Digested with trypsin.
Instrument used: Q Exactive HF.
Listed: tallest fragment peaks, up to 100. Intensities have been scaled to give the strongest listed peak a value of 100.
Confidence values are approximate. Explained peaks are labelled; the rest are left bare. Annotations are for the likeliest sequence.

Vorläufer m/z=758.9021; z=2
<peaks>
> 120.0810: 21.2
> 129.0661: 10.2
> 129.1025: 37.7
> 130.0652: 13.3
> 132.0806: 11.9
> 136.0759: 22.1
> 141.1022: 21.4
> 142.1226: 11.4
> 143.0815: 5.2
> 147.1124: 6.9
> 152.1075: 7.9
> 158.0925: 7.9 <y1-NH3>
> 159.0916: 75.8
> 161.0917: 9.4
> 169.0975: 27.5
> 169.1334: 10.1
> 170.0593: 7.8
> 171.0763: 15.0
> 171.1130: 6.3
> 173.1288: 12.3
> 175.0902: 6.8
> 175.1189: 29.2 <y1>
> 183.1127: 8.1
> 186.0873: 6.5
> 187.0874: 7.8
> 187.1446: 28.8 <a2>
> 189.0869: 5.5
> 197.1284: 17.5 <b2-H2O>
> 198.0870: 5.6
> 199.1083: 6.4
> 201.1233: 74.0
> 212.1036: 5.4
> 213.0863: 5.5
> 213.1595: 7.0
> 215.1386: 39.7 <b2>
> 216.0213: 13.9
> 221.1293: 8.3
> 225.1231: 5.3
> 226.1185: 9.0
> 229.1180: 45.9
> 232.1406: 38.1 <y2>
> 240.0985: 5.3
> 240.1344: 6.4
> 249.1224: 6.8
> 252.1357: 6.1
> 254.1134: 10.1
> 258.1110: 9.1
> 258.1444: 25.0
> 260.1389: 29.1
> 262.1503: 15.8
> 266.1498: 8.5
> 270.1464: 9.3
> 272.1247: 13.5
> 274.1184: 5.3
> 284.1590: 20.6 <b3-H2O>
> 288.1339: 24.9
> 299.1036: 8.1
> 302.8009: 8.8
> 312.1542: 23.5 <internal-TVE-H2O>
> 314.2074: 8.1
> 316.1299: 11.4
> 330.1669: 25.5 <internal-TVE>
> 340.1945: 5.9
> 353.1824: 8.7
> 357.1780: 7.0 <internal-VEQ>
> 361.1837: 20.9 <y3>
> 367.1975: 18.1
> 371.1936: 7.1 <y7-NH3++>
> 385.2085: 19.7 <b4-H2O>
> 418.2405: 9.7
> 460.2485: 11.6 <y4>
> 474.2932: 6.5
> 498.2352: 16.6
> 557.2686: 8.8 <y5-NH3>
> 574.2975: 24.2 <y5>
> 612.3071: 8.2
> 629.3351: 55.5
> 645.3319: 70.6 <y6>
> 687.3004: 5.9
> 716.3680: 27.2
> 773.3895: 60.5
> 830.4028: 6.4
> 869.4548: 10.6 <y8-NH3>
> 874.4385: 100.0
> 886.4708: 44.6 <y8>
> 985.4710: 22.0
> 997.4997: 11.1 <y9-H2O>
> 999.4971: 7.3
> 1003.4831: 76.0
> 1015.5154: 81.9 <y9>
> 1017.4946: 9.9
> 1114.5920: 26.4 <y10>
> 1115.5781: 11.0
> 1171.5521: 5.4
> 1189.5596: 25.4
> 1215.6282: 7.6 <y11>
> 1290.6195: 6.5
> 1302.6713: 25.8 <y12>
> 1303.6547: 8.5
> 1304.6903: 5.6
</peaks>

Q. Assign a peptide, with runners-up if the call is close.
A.
1) LTSTVEQIANVEGR: 98%

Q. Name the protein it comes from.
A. D-arabinitol 2-dehydrogenase [ribulose-forming] (IFM53868_06366, A0ABQ1AZN9, Aspergillus udagawae), residues 103 to 116; the same sequence is also encoded elsewhere (other genes: 3).

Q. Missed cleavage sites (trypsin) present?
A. No site was missed.